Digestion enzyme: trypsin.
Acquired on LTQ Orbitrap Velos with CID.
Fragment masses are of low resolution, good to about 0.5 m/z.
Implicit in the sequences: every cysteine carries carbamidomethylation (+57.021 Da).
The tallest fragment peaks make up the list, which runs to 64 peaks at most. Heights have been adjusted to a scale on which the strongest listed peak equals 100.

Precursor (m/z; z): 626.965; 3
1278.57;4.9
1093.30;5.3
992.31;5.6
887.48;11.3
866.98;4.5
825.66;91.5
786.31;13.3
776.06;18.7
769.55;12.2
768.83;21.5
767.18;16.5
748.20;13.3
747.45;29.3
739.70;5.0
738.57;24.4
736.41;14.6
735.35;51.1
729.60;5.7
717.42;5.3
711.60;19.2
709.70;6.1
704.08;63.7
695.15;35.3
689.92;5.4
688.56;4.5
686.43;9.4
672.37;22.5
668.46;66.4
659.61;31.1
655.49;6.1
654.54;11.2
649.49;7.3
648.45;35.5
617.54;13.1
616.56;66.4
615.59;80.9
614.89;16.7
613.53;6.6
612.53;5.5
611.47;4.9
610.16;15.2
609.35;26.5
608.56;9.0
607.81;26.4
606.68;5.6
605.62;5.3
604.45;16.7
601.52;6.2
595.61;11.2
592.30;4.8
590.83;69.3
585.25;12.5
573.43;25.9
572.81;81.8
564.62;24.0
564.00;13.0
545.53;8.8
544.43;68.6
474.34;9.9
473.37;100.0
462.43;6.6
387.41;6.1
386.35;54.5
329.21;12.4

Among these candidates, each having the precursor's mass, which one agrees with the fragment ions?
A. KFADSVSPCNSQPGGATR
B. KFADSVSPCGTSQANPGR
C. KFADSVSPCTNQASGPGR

C, peptide KFADSVSPCTNQASGPGR. b and y ions that find a matching peak: 12 for A, 12 for B and 21 for C.

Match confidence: confident
Interpreted peaks:
m/z 473.37: y5
m/z 572.81: y11++
m/z 544.43: y6
m/z 668.46: b12++
m/z 704.08: b13++
m/z 386.35: y4
m/z 735.35: b7
m/z 648.45: b6
m/z 695.15: b13-H2O++
m/z 659.61: b12-H2O++
m/z 747.45: b14++
m/z 738.57: b14-H2O++
m/z 672.37: y7
m/z 776.06: b15++
m/z 604.45: b11++
m/z 767.18: y15++ or b15-H2O++
m/z 736.41: b7 isotope
m/z 564.00: y11-H2O++
m/z 329.21: y3
m/z 769.55: y8-NH3
m/z 887.48: y9
m/z 595.61: b11-H2O++
m/z 474.34: y5 isotope
m/z 545.53: y6 isotope
m/z 649.49: b6 isotope
m/z 462.43: b4
m/z 709.70: y14++
m/z 387.41: y4 isotope
m/z 717.42: b7-H2O
m/z 866.98: y17-H2O++